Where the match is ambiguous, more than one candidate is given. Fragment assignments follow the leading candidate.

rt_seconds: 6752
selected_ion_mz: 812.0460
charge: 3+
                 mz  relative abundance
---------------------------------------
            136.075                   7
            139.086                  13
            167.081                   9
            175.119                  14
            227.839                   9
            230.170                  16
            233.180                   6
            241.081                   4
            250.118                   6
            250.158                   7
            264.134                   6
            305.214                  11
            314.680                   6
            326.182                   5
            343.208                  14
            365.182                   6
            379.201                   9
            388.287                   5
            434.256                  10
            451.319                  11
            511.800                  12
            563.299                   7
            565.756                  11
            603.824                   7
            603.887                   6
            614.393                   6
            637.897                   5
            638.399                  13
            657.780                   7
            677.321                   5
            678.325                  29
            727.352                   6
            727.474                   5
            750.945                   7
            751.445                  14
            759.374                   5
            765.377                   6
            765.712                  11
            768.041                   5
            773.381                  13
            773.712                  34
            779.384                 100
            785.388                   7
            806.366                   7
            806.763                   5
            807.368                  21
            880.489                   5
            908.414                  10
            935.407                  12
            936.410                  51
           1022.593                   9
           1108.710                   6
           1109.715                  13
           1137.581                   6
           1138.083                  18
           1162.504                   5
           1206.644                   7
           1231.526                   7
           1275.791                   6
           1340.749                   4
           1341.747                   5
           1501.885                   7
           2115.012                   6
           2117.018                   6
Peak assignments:
- imm Y, 136.075
- y1, 175.119
- y4^2, 250.158
- intact tag, 305.214
- y5^2, 314.680
- y3-NH3, 326.182
- y3, 343.208
- y6^2, 379.201
- b6^2, 511.800
- y9^2, 565.756
- b8-H3PO4^2, 603.824
- b3-NH3, 614.393
- y11-H3PO4^2, 657.780
- b4-NH3, 727.474
- precursor-H3PO4^3, 779.384
- precursor-NH3^3, 806.366
- b6, 1022.593
- b8-H3PO4, 1206.644
Rank 1: [TMTpro]-RGLLYDS[Phospho]DEEDEERPAR [probable, 90%]
PTMs: a TMTpro tag on the N-terminus and phosphorylation on S7 | Calculated monoisotopic mass: 2433.1134 Da | Precursor error: +1.1 ppm | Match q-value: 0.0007 | Source protein: DNA replication licensing factor MCM2 (MCM2, P49736) | Protein positions: 133-149 | Precursor neutral mass: 2433.116 Da

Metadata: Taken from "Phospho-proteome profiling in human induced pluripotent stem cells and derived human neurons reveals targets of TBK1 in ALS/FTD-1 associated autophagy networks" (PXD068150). The analysed material came from Homo sapiens. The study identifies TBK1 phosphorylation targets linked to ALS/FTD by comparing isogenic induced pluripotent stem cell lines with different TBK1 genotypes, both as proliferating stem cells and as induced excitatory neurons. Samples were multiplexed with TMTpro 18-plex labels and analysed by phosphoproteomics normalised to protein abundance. The digest was prepared with trypsin. Fragmentation mode: HCD.